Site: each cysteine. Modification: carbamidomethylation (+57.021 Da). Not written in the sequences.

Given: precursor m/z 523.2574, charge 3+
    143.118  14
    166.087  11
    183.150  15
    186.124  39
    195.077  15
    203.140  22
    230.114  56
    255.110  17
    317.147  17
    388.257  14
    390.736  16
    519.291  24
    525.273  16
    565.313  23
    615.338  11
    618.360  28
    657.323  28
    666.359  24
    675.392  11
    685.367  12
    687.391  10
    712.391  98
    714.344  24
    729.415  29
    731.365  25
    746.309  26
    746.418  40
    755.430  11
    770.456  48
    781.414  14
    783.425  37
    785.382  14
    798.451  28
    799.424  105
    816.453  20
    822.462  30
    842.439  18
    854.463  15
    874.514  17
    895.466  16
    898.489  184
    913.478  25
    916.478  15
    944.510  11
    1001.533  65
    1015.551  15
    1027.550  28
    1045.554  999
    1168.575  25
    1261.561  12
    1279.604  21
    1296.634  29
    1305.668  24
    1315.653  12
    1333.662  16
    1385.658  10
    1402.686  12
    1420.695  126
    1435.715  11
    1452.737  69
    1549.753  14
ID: DRQSGSDRTGVRSF [fairly confident, 90%]
Share of listed intensity explained: 12%
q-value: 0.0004
Protein's organism: Caenorhabditis elegans
Assignments: y1 (166.087), b2-NH3 (255.110), y5 (565.313), y6 (666.359), b7 (746.309), y7 (822.462), y11 (1168.575), y12-NH3 (1279.604), y12 (1296.634), b12 (1315.653), b13-NH3 (1385.658), b13 (1402.686), y13-NH3 (1435.715), y13 (1452.737)

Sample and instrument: Sample species: Caenorhabditis elegans. The sample: strain: syp-4::ha(ie29); gfp::cosa-1(meIs8); genotype: HA-tagged SYP-4, GFP-tagged COSA-1; material: meiotic nuclei from germline; time: young adult (48 hours after L1); medium: peptone-enriched nematode growth medium with E. coli OP50; treatment: bait: anti-HA antibody (SYP-4::HA); extract: anti-HA immunoprecipitation, in-gel digestion. The proteins were cleaved with chymotrypsin.